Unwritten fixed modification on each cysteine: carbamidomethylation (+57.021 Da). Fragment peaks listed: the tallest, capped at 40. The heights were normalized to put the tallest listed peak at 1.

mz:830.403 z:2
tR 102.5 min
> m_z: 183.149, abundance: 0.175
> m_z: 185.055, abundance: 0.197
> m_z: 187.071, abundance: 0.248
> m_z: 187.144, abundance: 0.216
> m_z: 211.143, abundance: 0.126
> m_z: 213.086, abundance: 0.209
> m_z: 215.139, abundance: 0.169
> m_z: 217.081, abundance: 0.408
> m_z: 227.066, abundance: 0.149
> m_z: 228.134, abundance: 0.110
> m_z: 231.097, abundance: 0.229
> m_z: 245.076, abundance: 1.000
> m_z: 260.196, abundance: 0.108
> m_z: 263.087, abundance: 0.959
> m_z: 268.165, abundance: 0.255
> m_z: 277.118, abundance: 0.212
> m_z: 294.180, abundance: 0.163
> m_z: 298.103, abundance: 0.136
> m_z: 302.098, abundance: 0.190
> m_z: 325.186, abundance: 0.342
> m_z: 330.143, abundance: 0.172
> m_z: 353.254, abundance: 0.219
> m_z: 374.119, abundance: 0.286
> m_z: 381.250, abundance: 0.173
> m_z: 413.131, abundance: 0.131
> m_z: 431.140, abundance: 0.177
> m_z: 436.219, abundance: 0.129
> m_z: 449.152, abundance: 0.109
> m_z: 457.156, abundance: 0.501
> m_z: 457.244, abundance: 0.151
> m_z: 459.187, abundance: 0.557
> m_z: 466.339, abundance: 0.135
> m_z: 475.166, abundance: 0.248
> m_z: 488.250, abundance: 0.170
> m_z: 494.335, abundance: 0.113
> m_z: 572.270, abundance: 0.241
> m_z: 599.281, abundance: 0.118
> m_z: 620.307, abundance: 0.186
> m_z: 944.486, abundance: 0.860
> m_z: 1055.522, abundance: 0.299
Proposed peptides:
  DEETLQPVQYYFK	90%
Molecular formula: C77H110N16O25
Share of listed intensity explained: 54%
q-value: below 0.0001
Observed mass: 1658.791 Da
Residues the ladder does not order: D1-E2, L5-Q6, P7-Q9, F12-K13
What each peak is:
> m_z: 183.149, abundance: 0.175, assignment: none
> m_z: 185.055, abundance: 0.197, assignment: none
> m_z: 187.071, abundance: 0.248, assignment: none
> m_z: 187.144, abundance: 0.216, assignment: internal TL-CO
> m_z: 211.143, abundance: 0.126, assignment: none
> m_z: 213.086, abundance: 0.209, assignment: internal ET-H2O
> m_z: 215.139, abundance: 0.169, assignment: internal TL
> m_z: 217.081, abundance: 0.408, assignment: a2
> m_z: 227.066, abundance: 0.149, assignment: b2-H2O
> m_z: 228.134, abundance: 0.110, assignment: internal VQ
> m_z: 231.097, abundance: 0.229, assignment: internal ET
> m_z: 245.076, abundance: 1.000, assignment: b2
> m_z: 260.196, abundance: 0.108, assignment: none
> m_z: 263.087, abundance: 0.959, assignment: none
> m_z: 268.165, abundance: 0.255, assignment: none
> m_z: 277.118, abundance: 0.212, assignment: none
> m_z: 294.180, abundance: 0.163, assignment: y2
> m_z: 298.103, abundance: 0.136, assignment: none
> m_z: 302.098, abundance: 0.190, assignment: none
> m_z: 325.186, abundance: 0.342, assignment: internal QPV
> m_z: 330.143, abundance: 0.172, assignment: none
> m_z: 353.254, abundance: 0.219, assignment: none
> m_z: 374.119, abundance: 0.286, assignment: b3
> m_z: 381.250, abundance: 0.173, assignment: none
> m_z: 413.131, abundance: 0.131, assignment: none
> m_z: 431.140, abundance: 0.177, assignment: none
> m_z: 436.219, abundance: 0.129, assignment: none
> m_z: 449.152, abundance: 0.109, assignment: none
> m_z: 457.156, abundance: 0.501, assignment: b4-H2O
> m_z: 457.244, abundance: 0.151, assignment: y3
> m_z: 459.187, abundance: 0.557, assignment: none
> m_z: 466.339, abundance: 0.135, assignment: none
> m_z: 475.166, abundance: 0.248, assignment: b4
> m_z: 488.250, abundance: 0.170, assignment: internal PVQY
> m_z: 494.335, abundance: 0.113, assignment: none
> m_z: 572.270, abundance: 0.241, assignment: none
> m_z: 599.281, abundance: 0.118, assignment: none
> m_z: 620.307, abundance: 0.186, assignment: y4
> m_z: 944.486, abundance: 0.860, assignment: y7
> m_z: 1055.522, abundance: 0.299, assignment: y8-NH3
Likely co-fragmented peptide: LGPLLTSANLTEGEDE, charge 2, m/z 829.91; its peaks: y2 263.087, b3 268.165, b4 381.250, y4 449.152, b5 494.335

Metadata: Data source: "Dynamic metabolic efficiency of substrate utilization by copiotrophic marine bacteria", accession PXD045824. Species in the dataset: Alteromonas macleodii and Ruegeria pomeroyi DSS-3. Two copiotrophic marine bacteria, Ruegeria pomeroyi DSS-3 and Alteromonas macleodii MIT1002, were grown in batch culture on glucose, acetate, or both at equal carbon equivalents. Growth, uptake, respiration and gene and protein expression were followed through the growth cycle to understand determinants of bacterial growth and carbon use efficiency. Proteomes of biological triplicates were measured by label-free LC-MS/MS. Experimental condition: strain: DSS-3; material: cells; medium: acetate. Peptides were generated by digestion with trypsin. Data acquired on Orbitrap Fusion.